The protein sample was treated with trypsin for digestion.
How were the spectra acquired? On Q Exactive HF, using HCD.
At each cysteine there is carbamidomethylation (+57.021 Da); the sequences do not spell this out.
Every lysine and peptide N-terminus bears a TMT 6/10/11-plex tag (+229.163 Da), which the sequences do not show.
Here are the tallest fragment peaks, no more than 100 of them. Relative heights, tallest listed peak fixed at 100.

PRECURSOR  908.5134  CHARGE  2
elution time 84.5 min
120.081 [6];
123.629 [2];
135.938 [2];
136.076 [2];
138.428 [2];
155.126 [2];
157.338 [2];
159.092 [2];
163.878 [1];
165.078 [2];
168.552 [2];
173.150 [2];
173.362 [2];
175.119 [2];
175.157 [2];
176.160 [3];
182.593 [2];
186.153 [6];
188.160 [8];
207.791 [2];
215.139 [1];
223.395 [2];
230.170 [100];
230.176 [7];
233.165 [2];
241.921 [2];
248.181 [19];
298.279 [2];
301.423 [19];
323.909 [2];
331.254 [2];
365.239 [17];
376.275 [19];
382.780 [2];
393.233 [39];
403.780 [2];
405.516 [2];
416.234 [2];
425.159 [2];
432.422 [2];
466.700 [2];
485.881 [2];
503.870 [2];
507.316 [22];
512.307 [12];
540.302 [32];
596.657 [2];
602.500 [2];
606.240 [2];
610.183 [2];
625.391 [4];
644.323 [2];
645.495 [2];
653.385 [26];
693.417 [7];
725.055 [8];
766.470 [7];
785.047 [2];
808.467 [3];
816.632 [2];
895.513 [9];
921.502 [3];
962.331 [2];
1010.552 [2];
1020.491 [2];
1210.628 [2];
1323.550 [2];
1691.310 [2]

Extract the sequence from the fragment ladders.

Precursor m/z 908.5134, charge 2+, neutral mass 1815.012 Da.

y ladder (C-terminus first), start = water + proton (19.018):
y1 376.275: +357.257 = K(+229.16)
y2 507.316: +131.041 = M
y4 693.417: +186.101 = possibly S + V
y6 921.502: +228.085 = possibly M + P, or N + N
Remaining mass between the last y ion and MH+: 894.52 = unidentified residues

b series, read from the N-terminus, beginning at a proton (1.007):
b1 393.233: +392.226 = Y with the terminal +229.16
b2 540.302: +147.069 = F
b3 653.385: +113.083 = L/I
b4 766.470: +113.085 = L/I
b5 895.513: +129.043 = E
b ion 1210.628: +315.115 = possibly E + W
Difference between MH+ less water and the last b ion: 587.38 = unidentified residues

b 1210.628 plus y 693.417 differs from the neutral mass plus two protons by 87.02 = S
b 1210.628 plus y 507.316 differs from the neutral mass plus two protons by 99.08 = V

So far the sequence reads YFLLE<228.085>SVMK, with masses in place of the unread parts. L stands for leucine or isoleucine, which have the same mass.

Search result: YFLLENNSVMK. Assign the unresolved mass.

- NN: calculated 228.086, observed 228.085
Its calculated mass is 1815.001 Da, and the precursor gives 1815.012.

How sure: very high
Marked peaks:
120.081  Imm-F
136.076  Imm-Y
230.170  cleaved tag
365.239  a1
376.275  y1
393.233  b1
507.316  y2
512.307  a2
540.302  b2
625.391  a3
653.385  b3
693.417  y4
766.470  b4
895.513  b5
921.502  y6
1210.628  b8